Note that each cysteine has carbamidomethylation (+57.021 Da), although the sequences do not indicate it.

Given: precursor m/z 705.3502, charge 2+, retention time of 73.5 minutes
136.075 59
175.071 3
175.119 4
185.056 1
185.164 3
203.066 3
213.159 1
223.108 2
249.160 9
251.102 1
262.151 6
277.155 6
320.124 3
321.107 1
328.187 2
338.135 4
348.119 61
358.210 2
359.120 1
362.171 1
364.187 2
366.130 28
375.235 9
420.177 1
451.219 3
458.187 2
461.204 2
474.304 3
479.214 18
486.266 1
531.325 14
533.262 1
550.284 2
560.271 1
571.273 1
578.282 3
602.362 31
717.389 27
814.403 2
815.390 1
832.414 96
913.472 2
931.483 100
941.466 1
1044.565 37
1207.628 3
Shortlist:
#1 DSYLVDDAGVLSR | 0.99
Molecular formula: C60H96N16O23
Calculated mass: 1408.6834 Da
Cleavages seen: 11 of 12
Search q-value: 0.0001
Protein match: TPM domain-containing protein (KIW84_064017, A0A9D4WBK9)
Residues: 101-113
Assigned peaks: 175.119 -> y1, 262.151 -> y2, 375.235 -> y3, 474.304 -> y4, 531.325 -> y5, 602.362 -> y6, 717.389 -> y7, 832.414 -> y8, 931.483 -> y9, 1044.565 -> y10, 1207.628 -> y11, 203.066 -> b2, 366.130 -> b3, 479.214 -> b4, 578.282 -> b5, 358.210 -> y3-NH3, 814.403 -> y8-H2O, 815.390 -> y8-NH3, 913.472 -> y9-H2O, 185.056 -> b2-H2O, 348.119 -> b3-H2O, 461.204 -> b4-H2O, 560.271 -> b5-H2O, 175.071 -> a2, 338.135 -> a3, 451.219 -> a4, 550.284 -> a5, 185.164 -> int. LV-CO, 213.159 -> int. LV, 223.108 -> int. SY-CO, 249.160 -> int. YL-CO, 251.102 -> int. SY, 277.155 -> int. YL, 328.187 -> int. LVD, 359.120 -> int. DDAG, 364.187 -> int. SYL, 136.075 -> immonium Y

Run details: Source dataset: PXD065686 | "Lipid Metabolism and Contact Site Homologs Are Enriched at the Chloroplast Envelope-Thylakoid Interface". Taxonomy: Lathyrus oleraceus. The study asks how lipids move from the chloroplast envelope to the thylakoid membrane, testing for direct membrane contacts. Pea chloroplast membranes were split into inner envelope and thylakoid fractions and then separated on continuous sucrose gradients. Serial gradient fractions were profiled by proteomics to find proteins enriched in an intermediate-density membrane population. Proteins were cut into peptides with trypsin. The mass spectrometer used for acquisition was Orbitrap Eclipse.